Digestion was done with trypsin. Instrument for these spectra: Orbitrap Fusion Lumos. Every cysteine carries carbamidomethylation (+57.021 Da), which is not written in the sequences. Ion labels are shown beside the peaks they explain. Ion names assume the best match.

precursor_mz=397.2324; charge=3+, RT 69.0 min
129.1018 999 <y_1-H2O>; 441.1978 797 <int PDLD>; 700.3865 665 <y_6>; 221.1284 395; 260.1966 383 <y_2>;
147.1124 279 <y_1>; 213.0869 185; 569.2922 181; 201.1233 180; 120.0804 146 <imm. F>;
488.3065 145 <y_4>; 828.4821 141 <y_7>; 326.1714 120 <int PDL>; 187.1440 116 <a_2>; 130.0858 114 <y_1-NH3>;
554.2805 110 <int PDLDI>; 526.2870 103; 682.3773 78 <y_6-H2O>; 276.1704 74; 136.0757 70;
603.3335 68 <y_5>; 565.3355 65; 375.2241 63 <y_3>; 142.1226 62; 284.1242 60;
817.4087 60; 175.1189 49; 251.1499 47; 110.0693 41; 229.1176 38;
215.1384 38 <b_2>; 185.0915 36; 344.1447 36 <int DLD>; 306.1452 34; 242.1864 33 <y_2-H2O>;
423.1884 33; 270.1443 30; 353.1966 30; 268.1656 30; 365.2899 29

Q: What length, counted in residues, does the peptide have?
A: The peptide has 10 residues.

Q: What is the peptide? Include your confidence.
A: ITFKPDLDIK (very strong)

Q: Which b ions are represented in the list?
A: b2.

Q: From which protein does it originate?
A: MD-2-related lipid-recognition domain-containing protein (g.9919, A0A1B6GY04, Cuerna arida), residues 61 to 70.

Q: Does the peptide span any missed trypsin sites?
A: None present.

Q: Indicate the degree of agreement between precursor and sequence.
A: Calc. m/z 397.2324, error 0.0 ppm.